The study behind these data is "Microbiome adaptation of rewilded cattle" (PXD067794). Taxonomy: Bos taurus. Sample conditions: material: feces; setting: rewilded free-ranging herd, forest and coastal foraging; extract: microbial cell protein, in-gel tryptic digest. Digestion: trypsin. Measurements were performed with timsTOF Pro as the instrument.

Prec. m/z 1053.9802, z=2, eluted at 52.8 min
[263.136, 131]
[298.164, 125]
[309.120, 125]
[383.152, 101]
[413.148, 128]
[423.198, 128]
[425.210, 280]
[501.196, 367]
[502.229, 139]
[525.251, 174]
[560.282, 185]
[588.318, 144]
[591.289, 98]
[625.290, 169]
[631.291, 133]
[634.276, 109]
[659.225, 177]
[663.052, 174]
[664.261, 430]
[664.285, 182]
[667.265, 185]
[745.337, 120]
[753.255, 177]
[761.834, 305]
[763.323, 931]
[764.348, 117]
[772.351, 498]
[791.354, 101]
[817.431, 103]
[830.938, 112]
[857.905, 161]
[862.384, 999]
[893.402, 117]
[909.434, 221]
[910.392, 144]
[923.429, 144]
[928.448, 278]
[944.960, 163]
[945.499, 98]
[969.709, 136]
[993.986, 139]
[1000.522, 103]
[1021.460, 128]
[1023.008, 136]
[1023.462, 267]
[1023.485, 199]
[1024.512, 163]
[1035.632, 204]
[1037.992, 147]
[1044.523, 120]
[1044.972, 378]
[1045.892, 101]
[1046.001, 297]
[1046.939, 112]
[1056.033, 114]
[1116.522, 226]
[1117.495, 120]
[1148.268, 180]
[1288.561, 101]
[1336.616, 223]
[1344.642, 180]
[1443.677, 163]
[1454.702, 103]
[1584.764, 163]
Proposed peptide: GDAGAEYVVESTGVFTTM(ox)EK
Match confidence: 90%
Mods: oxidation on M18 | Chemical formula: C90H139N21O35S | Calculated monoisotopic mass: 2105.9463 Da | Error: -0.2 ppm | Share of listed intensity explained: 39% | Cleavages seen: 9 of 19 | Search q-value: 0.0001 | Order taken from the database: G1-E6, S11-T12, G13-V14, M18-K20
Assignments:
423.198	y3+
625.290	y5+
772.351	y6+
928.448	y8+
1116.522	y10+
1344.642	y12+
1443.677	y13+
501.196	b6+
664.261	b7+
763.323	b8+
862.384	b9+
923.429	y17-H2O++
1044.972	precursor-H2O++